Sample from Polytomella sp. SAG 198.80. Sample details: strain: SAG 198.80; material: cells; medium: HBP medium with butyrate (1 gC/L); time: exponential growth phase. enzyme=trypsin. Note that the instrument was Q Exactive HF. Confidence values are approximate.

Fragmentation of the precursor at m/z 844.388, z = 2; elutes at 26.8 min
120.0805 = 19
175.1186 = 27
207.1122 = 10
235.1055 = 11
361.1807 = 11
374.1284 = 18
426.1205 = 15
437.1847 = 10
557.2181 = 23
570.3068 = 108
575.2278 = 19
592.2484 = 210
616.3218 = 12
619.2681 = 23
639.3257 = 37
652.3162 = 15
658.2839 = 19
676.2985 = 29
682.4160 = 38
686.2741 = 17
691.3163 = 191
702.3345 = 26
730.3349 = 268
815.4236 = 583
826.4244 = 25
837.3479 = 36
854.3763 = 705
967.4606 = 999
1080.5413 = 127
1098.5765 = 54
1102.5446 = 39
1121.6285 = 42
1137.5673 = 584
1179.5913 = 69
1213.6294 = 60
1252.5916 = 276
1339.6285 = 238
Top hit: FSNSDGIIYVGC(pam)GER [fair]
Measured neutral mass: 1686.761 Da
Fragment ions:
120.0805 → Imm-F
175.1186 → y1
207.1122 → a2
235.1055 → b2
361.1807 → y3
374.1284 → NSDG internal
575.2278 → y5-NH3
592.2484 → y5
691.3163 → y6
837.3479 → y7-NH3
854.3763 → y7
967.4606 → y8
1080.5413 → y9
1137.5673 → y10
1252.5916 → y11
1339.6285 → y12